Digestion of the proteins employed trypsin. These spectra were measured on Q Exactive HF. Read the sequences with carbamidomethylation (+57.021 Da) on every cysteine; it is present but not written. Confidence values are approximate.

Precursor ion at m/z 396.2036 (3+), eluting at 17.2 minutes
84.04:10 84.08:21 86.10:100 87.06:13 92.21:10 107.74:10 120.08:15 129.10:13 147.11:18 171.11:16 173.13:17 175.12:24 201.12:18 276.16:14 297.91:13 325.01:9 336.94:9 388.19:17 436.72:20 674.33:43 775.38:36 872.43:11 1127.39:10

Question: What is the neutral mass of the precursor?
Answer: Computed: 1185.589 Da. Method: (m/z − 1.00728) × 3.

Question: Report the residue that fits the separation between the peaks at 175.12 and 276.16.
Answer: Between the peaks lies a gap of 101.04, matching threonine (T), for which the residue mass is 101.05.

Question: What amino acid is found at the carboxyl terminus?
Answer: Residue: arginine (R).

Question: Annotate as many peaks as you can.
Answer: 175.12 y1, 276.16 y2, 674.33 y6, 775.38 y7, 388.19 y7++, 872.43 y8, 436.72 y8++, 201.12 b2, 173.13 a2, 86.10 Imm-L/I, 87.06 Imm-N, 120.08 Imm-F

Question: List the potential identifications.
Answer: LSNPTGGFHTR
P(correct): 0.99